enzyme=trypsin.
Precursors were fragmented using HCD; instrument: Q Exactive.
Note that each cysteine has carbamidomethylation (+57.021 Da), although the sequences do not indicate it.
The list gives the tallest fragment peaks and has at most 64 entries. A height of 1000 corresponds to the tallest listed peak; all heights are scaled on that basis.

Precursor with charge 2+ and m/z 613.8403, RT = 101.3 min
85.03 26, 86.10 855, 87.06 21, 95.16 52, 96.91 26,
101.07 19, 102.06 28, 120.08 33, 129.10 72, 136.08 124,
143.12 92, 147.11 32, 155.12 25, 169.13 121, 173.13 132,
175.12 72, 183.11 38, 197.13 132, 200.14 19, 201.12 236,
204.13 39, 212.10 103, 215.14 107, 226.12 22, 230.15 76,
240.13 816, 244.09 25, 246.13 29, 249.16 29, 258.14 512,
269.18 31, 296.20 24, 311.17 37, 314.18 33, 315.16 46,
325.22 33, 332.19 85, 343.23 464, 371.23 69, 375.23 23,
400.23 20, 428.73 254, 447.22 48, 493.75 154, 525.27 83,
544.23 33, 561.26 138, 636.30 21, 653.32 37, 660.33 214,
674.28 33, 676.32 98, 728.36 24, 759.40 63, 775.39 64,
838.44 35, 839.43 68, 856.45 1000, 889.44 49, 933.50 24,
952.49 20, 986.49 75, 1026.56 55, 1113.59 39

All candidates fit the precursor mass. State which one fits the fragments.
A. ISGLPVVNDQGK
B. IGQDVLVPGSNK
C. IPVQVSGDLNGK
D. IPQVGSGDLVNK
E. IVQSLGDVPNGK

A - ISGLPVVNDQGK.

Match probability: 99%
Annotation: 86.10 (imm. L/I), 87.06 (imm. N), 101.07 (imm. Q), 129.10 (y1-H2O), 147.11 (y1), 169.13 (int. PV-CO), 173.13 (a2), 183.11 (b2-H2O), 197.13 (int. PV), 201.12 (b2), 204.13 (y2), 230.15 (a3), 240.13 (b3-H2O), 244.09 (int. DQ), 258.14 (b3), 296.20 (int. PVV), 314.18 (y3-H2O), 315.16 (y3-NH3), 332.19 (y3), 343.23 (a4), 371.23 (b4), 428.73 (y8++), 447.22 (y4), 525.27 (int. PVVND), 544.23 (y5-NH3), 561.26 (y5), 653.32 (int. PVVNDQ), 660.33 (y6), 759.40 (y7), 838.44 (y8-H2O), 839.43 (y8-NH3), 856.45 (y8), 1026.56 (y10), 1113.59 (y11)
Probable co-eluting peptide: EIPNVGEDSLR/2 at m/z 614.81, with 175.12 (y1), 375.23 (y3), 676.32 (y6), 775.39 (y7), 889.44 (y8), 986.49 (y9)